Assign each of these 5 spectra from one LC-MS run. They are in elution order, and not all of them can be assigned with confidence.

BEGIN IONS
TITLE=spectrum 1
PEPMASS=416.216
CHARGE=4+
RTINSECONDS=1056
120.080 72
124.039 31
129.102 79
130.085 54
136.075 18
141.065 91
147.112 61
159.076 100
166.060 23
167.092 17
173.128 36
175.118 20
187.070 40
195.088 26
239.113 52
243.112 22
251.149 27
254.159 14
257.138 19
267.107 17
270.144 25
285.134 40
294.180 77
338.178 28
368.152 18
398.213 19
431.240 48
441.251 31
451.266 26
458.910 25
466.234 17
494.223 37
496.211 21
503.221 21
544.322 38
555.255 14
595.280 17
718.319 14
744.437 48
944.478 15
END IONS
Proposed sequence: GETHEQVHSILHFK
Est. probability: 0.99
Calculated mass: 1660.8322 Da | Protein: Heparin cofactor 2 (SERPIND1, P05546) | Observed mass: 1660.835 Da
Annotated peaks:
  147.112 y1
  294.180 y2
  431.240 y3
  544.322 y4
  744.437 y6
  441.251 y7(2+)
  458.910 y11(3+)
  187.070 b2
  503.221 b9(2+)
  129.102 y1-H2O
  130.085 y1-NH3
  159.076 a2
  239.113 internal TH
  251.149 internal LH
  257.138 internal HF-CO
  267.107 internal HE
  285.134 internal HF
  368.152 internal ETH
  451.266 internal HSIL
  496.211 internal THEQ
  120.080 imm(F)

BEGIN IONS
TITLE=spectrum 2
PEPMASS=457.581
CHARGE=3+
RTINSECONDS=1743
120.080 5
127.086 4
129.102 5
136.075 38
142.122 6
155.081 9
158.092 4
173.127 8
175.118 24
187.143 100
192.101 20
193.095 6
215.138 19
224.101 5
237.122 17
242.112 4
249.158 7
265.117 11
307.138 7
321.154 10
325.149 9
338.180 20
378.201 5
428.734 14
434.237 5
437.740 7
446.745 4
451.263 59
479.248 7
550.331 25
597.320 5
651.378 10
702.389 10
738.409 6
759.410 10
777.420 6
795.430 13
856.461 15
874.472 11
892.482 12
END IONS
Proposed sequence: TIYTPGSTVLYR
Est. probability: 0.99
Calculated mass: 1369.7242 Da | Observed mass: 1369.721 Da
Annotated peaks:
  175.118 y1
  338.180 y2
  451.263 y3
  550.331 y4
  651.378 y5
  738.409 y6
  795.430 y7
  892.482 y8
  446.745 y8(2+)
  215.138 b2
  378.201 b3
  479.248 b4
  158.092 y1-NH3
  321.154 y2-NH3
  434.237 y3-NH3
  777.420 y7-H2O
  874.472 y8-H2O
  437.740 y8-H2O(2+)
  187.143 a2
  127.086 internal PG-CO
  155.081 internal PG
  224.101 internal PGS-H2O
  237.122 internal YT-CO
  242.112 internal PGS
  265.117 internal YT
  136.075 imm(Y)

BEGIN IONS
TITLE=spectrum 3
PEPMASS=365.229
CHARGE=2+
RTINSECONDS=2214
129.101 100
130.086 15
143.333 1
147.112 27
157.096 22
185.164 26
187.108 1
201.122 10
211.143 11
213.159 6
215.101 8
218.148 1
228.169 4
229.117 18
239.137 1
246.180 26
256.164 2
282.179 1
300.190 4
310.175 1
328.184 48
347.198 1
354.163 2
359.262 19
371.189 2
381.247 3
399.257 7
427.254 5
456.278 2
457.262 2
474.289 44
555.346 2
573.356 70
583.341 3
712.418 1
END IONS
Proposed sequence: unidentified
Observed mass: 728.443 Da

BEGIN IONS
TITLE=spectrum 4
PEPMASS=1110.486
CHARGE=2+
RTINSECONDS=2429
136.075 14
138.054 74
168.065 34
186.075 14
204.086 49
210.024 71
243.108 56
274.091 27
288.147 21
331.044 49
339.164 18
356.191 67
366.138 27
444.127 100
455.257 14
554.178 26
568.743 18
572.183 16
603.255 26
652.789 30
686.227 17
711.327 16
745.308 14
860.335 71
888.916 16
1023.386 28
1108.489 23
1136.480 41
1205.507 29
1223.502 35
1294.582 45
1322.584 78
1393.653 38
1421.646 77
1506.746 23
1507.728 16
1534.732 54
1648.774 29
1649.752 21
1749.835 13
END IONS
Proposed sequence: no peptide assigned
Observed mass: 2218.957 Da

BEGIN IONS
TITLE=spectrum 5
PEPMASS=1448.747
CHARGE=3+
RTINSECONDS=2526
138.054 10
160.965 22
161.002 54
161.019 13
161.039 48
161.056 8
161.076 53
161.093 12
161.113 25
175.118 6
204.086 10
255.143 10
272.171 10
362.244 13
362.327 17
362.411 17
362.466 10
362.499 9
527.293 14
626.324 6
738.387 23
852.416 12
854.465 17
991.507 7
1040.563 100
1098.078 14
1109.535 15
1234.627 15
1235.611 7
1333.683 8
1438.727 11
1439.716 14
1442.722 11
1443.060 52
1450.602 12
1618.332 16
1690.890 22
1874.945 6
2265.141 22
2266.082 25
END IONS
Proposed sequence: MSLSSFSVNRPFLFFIFEDTTGLPLFVGSVRNPNPSAPR
Est. probability: 0.90
Calculated mass: 4343.2201 Da | Protein: Alpha-2-antiplasmin (SERPINF2, P08697) | Observed mass: 4343.219 Da
Annotated peaks:
  175.118 y1
  272.171 y2
  527.293 y5
  738.387 y7
  626.324 y12(2+)
  854.465 y16(2+)
  1040.563 y20(2+)
  1098.078 y21(2+)
  1618.332 y29(2+)
  1109.535 b10
  255.143 y2-NH3
  991.507 y9-NH3
  1234.627 y12-NH3
  1333.683 y13-NH3
  1690.890 y16-NH3
  1443.060 precursor-NH3(3+)

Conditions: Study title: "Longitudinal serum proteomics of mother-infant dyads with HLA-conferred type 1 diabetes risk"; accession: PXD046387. Source organism: Homo sapiens. Experimental condition: material: cord blood serum; clinical group: HLA-conferred type 1 diabetes risk; time: birth. Enzymatic digestion was performed using trypsin. Data were collected with HCD fragmentation on Q Exactive HF.